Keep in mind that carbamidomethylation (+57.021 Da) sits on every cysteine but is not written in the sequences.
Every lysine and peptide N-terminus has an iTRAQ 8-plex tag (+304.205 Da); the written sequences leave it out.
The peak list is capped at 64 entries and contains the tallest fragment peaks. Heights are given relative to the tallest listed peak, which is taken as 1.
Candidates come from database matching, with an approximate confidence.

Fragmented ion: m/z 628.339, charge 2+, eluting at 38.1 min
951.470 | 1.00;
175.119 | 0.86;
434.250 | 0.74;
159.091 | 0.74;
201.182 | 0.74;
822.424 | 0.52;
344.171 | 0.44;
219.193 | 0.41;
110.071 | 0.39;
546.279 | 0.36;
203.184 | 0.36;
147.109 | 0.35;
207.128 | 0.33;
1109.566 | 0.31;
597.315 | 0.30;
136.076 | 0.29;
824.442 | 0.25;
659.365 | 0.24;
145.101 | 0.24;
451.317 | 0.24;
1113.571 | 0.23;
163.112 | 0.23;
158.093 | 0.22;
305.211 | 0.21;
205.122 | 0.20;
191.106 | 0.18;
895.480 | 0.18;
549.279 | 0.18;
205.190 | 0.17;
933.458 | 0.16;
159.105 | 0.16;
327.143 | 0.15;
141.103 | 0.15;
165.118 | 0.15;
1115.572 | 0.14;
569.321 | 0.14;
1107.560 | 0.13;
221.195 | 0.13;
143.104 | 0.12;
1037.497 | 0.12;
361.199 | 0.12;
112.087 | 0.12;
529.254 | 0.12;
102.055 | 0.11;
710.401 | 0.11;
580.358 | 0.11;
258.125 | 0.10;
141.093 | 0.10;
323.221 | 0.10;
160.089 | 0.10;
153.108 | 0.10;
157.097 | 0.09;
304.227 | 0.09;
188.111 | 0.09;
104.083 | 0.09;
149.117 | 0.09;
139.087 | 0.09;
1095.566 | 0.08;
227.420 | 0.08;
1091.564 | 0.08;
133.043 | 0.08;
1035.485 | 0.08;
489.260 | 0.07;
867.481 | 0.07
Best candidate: EYLGGAWR [0.99]
Mods: only the fixed ones
Theoretical neutral mass: 1254.6664 Da
Cleavages seen: 7 of 7
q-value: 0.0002
Observed mass: 1254.663 Da
Residues the ladder does not order: none
What each peak is:
m/z 102.055: immonium E
m/z 112.087: immonium R-NH3
m/z 136.076: immonium Y
m/z 158.093: y1-NH3
m/z 159.091: immonium W
m/z 175.119: y1
m/z 305.211: cleaved tag
m/z 344.171: y2-NH3
m/z 361.199: y2
m/z 434.250: b1
m/z 489.260: y4
m/z 529.254: y5-NH3
m/z 546.279: y5
m/z 569.321: a2
m/z 597.315: b2
m/z 659.365: y6
m/z 710.401: b3
m/z 822.424: y7
m/z 824.442: b5
m/z 867.481: a6
m/z 895.480: b6

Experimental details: The origin of the sample is Capra hircus. Proteolytic enzyme: trypsin. Instrument: Q Exactive HF.